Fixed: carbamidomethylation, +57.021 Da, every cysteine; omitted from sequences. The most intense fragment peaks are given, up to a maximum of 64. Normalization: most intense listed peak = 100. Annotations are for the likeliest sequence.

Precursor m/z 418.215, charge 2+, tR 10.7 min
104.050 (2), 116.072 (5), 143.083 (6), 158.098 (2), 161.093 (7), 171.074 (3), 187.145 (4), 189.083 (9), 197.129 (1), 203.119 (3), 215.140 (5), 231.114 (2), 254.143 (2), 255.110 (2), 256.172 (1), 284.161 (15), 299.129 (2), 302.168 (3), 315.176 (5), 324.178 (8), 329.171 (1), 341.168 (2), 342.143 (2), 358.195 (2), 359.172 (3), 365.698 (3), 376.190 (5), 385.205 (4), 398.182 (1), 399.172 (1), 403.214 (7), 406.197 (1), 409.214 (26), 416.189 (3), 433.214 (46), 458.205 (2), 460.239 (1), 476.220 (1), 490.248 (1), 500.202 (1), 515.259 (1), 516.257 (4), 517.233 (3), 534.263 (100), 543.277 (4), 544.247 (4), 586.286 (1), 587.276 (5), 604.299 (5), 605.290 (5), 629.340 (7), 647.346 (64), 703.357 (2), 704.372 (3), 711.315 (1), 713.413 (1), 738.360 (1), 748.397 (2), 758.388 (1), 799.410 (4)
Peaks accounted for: y3 (376.190), y4 (433.214), y5 (534.263), y6 (647.346), y6++ (324.178), y7 (748.397), b2 (189.083), b3 (302.168), b4 (403.214), b5 (460.239), y3-NH3 (359.172), y4-NH3 (416.189), y5-H2O (516.257), y5-NH3 (517.233), y6-H2O (629.340), y6-H2O++ (315.176), y7-H2O++ (365.698), b2-H2O (171.074), b3-H2O (284.161), b4-H2O (385.205), a2 (161.093), precursor-H2O++ (409.214), internal TL-CO (187.145), internal TL-H2O (197.129), internal TL (215.140)
Candidates, best first:
1. STLTGSNR, probability 99%
Modifications: none; Elemental formula: C32H58N12O14; Calculated monoisotopic mass: 834.4195 Da; Cleavages seen: 5 of 7; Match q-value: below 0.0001; Source protein: Low-density lipoprotein receptor-related protein 2 (Lrp2, A2ARV4); Organism: Mus musculus

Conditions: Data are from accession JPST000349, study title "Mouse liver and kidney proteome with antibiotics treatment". The material is from Mus musculus. Conditions of this sample: material: kidney. Digested with trypsin. The peptides were measured on TripleTOF 5600.